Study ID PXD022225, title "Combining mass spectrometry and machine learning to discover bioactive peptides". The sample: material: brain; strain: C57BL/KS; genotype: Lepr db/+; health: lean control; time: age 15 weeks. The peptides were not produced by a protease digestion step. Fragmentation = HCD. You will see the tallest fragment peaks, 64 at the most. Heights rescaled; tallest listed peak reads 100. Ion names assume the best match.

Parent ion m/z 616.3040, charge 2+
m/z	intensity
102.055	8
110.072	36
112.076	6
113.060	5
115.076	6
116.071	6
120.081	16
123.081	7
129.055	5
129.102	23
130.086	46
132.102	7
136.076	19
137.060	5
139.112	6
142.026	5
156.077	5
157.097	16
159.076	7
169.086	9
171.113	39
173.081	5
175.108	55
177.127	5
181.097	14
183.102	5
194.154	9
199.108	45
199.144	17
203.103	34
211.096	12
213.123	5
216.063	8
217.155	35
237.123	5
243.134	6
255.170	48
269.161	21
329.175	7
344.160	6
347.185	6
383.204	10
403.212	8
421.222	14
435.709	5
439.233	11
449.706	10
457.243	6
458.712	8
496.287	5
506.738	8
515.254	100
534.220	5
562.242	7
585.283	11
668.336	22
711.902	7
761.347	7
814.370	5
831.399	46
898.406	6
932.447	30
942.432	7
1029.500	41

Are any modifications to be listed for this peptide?
None.

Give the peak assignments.
132.102,y1
269.161,y2
383.204,y3
496.287,y4
668.336,y6
831.399,y7
932.447,y8
1029.500,y9
515.254,y9 2+
203.103,b2
814.370,y7-NH3
506.738,y9-NH3 2+
175.108,a2
171.113,internal TP-CO
181.097,internal TP-H2O
199.108,internal TP
534.220,internal PTYGD
110.072,immonium H
136.076,immonium Y

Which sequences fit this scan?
{"TTPTYGDLNHL": 0.99}

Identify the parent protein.
Tubulin beta-4A chain (Tubb4a, Q9D6F9), residues 218 to 228; the same sequence is also encoded elsewhere (other genes: 6).

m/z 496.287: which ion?
m/z 496.287 = y4; the last 4 residues (LNHL), charge 1+.